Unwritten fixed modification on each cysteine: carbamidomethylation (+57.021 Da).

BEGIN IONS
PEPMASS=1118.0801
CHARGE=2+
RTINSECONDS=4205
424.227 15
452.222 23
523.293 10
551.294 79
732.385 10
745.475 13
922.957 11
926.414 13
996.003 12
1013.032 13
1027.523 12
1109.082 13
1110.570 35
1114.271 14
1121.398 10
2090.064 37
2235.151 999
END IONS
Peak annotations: 452.222 -> b4 | 551.294 -> b5 | 922.957 -> b17^2 | 732.385 -> b14-18^2 | 424.227 -> a4 | 1109.082 -> parent-18^2 | 2235.151 -> parent
Best candidate: NTVHVPVTVYQVSGEYAMIK
Certainty: 60%
Other contenders: anything else, 40%
Measured neutral mass: 2234.146 Da

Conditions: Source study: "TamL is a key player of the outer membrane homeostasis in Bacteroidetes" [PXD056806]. Source species: Flavobacterium johnsoniae. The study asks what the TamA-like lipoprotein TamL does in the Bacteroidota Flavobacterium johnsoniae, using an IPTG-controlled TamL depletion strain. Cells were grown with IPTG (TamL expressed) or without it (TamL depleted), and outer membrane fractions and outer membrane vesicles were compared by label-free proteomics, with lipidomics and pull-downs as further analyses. Experimental condition: medium: CYE medium. Digestion was done with trypsin. The mass spectrometer was timsTOF Pro.